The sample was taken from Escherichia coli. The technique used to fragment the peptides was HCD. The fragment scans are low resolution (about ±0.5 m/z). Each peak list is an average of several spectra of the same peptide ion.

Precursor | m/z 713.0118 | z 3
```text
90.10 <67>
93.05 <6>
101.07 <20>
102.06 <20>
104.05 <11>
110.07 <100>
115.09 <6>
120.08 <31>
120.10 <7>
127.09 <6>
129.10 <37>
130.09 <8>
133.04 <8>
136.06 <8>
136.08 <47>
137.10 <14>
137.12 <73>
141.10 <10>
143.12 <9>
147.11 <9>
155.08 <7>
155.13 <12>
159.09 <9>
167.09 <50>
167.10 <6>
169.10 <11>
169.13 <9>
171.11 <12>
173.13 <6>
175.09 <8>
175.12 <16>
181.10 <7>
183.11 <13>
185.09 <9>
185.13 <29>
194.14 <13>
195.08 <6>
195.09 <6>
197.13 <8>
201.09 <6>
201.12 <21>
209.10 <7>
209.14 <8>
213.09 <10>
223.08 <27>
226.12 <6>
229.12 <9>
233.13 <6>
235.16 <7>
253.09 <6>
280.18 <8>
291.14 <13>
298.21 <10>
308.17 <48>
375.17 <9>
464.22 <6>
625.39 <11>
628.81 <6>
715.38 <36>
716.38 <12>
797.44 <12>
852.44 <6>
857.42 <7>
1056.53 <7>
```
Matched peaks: 308.17 -> b2 | 280.18 -> a2 | 110.07 -> immonium H | 120.08 -> immonium F | 136.08 -> immonium Y
Peptide call: IH[Carbamidomethyl]PDK[Carbamidomethyl]DVDGFHPYNVGR[Carbamidomethyl] [very low]; or IH[Carbamidomethyl]PDKDVDGFH[Carbamidomethyl]PYNVGR[Carbamidomethyl] [very low]; or [Carbamidomethyl]-IHPDK[Carbamidomethyl]DVDGFHPYNVGR[Carbamidomethyl] [very low]; or [Carbamidomethyl]-IHPDKDVDGFH[Carbamidomethyl]PYNVGR[Carbamidomethyl] [very low]